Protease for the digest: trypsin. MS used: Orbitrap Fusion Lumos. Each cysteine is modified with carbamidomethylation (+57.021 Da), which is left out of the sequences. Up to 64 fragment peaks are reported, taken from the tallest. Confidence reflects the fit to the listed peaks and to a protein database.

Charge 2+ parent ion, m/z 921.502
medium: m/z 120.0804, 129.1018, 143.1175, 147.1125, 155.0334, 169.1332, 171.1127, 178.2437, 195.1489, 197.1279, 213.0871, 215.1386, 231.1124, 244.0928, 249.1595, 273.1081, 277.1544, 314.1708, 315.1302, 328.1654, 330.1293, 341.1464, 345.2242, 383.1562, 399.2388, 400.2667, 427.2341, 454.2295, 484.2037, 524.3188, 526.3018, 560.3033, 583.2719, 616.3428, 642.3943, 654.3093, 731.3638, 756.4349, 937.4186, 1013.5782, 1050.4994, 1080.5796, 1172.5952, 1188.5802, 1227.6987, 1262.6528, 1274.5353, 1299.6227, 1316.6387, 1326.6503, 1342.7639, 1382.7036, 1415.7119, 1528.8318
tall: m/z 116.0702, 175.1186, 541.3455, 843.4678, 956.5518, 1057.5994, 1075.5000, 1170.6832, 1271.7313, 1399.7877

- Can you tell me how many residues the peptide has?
  The peptide is 18 residues long.

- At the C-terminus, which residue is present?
  R = arginine.

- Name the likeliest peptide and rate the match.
  AVE[+14.0157]EGATITLSNTPVAVR
Certainty: 90%
Other possibilities: none in contention

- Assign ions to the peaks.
  175.1186: y1 | 345.2242: y3 | 541.3455: y5 | 642.3943: y6 | 756.4349: y7 | 843.4678: y8 | 956.5518: y9 | 1057.5994: y10 | 1170.6832: y11 | 1271.7313: y12 | 1342.7639: y13 | 1399.7877: y14 | 1528.8318: y15 | 171.1127: b2 | 314.1708: b3 | 524.3188: y5-17 | 654.3093: b7-18 | 143.1175: a2 | 169.1332: int. PV-28 | 197.1279: int. PV | 215.1386: int. TI | 273.1081: int. E[+14.0157]E | 330.1293: int. E[+14.0157]EG

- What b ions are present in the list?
  b2 and b3.

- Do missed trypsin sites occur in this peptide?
  No.